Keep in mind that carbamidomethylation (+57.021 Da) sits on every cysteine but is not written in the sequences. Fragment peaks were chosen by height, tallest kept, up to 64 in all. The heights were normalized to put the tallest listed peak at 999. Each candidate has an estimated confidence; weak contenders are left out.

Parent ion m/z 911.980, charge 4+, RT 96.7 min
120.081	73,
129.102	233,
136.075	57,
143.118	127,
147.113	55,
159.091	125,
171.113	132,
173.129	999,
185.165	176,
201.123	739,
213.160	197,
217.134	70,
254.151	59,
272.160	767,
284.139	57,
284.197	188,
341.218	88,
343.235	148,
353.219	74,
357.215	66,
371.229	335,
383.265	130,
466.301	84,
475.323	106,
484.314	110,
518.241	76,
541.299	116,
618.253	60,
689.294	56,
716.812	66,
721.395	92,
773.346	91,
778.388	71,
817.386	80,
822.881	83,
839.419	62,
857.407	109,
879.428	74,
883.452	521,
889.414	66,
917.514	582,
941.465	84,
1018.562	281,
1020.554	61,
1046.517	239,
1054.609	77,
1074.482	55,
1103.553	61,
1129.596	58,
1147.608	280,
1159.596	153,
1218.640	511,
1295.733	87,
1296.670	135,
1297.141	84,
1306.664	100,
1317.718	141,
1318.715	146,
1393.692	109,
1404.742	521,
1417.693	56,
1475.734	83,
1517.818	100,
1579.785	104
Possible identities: {"TVAVIVLDGWGEAKPNEYNAISVAETPVMDSLKK": "99%"}
PTMs: none | Molecular formula: C163H262N40O52S | Source protein: phosphoglycerate mutase (2,3-diphosphoglycerate-independent) (LOC101248497, A0A3Q7H9K1) | Protein positions: 21-54 | Taxon: Solanum lycopersicum | Precursor neutral mass: 3643.891 Da
Annotation: {"a2": 173.129, "b3": 272.160, "b2": 201.123, "y8": 917.514, "y13": 1404.742, "y11": 1218.640, "b4": 371.229, "y9": 1018.562, "y10": 1147.608, "y19-NH3^2": 1046.517, "y1-H2O": 129.102, "internal-VI": 213.160, "internal-AVI": 284.197, "internal-VI-CO": 185.165, "a4": 343.235, "y12+i": 1318.715, "y12": 1317.718, "internal-VA": 171.113, "internal-VAVI": 383.265, "internal-VA-CO": 143.118, "immonium W": 159.091, "b5": 484.314, "y4": 475.323, "y14": 1517.818, "y6": 721.395, "b5-H2O": 466.301, "b4-H2O": 353.219, "y20^2": 1103.553, "internal-PNEYN": 618.253, "b3-H2O": 254.151, "y10-H2O": 1129.596, "immonium Y": 136.075, "y26^2": 1417.693, "y1": 147.113}

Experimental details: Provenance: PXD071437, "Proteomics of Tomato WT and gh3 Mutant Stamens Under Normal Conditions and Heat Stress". The sample was sourced from Solanum lycopersicum. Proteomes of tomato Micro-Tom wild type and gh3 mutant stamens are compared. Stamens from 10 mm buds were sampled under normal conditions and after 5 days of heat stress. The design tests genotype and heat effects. The sample: strain: Micro-Tom; material: stamens from 10 mm floral buds. Protease for the digest: trypsin. Measurements were performed with Q Exactive as the instrument.